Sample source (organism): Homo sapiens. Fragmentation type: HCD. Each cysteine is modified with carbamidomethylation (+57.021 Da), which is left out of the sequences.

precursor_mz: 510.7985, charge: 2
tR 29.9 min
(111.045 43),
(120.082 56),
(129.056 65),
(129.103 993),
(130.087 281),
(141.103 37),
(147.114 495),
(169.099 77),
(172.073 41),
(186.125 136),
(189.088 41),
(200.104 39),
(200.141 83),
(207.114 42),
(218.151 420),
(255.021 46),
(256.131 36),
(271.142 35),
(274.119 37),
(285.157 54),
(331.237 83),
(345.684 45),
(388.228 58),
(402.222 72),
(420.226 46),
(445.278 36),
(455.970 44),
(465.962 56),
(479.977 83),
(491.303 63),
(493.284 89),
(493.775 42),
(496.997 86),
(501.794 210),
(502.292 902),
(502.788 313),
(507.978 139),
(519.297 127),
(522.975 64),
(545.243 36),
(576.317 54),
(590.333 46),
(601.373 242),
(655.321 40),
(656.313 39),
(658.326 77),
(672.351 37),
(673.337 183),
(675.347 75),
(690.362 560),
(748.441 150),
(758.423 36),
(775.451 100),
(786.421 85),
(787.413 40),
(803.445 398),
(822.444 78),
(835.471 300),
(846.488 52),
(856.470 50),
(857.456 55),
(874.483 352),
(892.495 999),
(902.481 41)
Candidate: KGSFVGNIAK
Estimated confidence: near certain
Modifications: none | Monoisotopic mass: 1019.5764 Da | Explained intensity: 71% | Bond coverage: 9 of 9 | Measured neutral mass: 1019.582 Da
Fragment assignments: 120.082 = imm F, 129.103 = y1-H2O, 130.087 = y1-NH3, 147.114 = y1, 169.099 = b2-NH3, 172.073 = internal GN, 186.125 = b2, 200.141 = y2-H2O, 218.151 = y2, 256.131 = b3-NH3, 271.142 = internal VGN, 285.157 = internal GNI, 331.237 = y3, 345.684 = b7++, 420.226 = b4, 445.278 = y4, 491.303 = a5, 501.794 = precursor-H2O++, 519.297 = b5, 576.317 = b6, 601.373 = y6, 672.351 = b7-H2O, 673.337 = b7-NH3, 690.362 = b7, 748.441 = y7, 775.451 = a8, 786.421 = b8-NH3, 803.445 = b8, 835.471 = y8, 846.488 = a9, 856.470 = b9-H2O, 857.456 = b9-NH3, 874.483 = b9, 892.495 = y9